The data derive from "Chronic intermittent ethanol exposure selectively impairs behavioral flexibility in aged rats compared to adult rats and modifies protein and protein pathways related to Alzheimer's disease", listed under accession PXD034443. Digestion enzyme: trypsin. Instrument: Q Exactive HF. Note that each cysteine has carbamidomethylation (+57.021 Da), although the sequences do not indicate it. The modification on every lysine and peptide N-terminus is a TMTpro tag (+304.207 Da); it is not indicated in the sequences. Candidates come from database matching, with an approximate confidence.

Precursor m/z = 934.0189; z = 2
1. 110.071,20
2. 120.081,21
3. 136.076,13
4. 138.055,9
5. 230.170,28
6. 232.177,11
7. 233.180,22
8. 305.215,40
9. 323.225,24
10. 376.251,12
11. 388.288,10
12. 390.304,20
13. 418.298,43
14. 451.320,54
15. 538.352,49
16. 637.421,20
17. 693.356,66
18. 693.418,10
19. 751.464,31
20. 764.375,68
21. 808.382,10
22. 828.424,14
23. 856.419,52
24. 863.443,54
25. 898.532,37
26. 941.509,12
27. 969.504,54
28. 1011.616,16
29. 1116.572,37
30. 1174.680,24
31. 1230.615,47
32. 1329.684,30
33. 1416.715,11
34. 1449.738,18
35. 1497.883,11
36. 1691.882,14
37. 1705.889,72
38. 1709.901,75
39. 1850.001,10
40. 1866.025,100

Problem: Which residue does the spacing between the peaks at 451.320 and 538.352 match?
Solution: The observed gap, 87.032, agrees with the residue mass of serine (S), 87.032.

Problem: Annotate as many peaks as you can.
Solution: y1 +K = 451.32, y2 +S = 538.35, y3 +V = 637.42, y4 +N = 751.46, y5 +F = 898.53, y6 +L = 1011.62, y7 +Y = 1174.68, y9 +CD = 1449.74, b1 +I = 418.30, b3 +CD = 693.36, b4 +Y = 856.42, b5 +L = 969.50, b6 +F = 1116.57, b7 +N = 1230.62, b8 +V = 1329.68, b9 +S = 1416.72, a1 = 390.30, a4 = 828.42, a5 = 941.51, imm(F) = 120.08, imm(Y) = 136.08, tag ion = 305.22

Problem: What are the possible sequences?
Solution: ICDYLFNVSK
ID confidence: 99%

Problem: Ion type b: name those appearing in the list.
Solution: b1, b3, b4, b5, b6, b7, b8 and b9.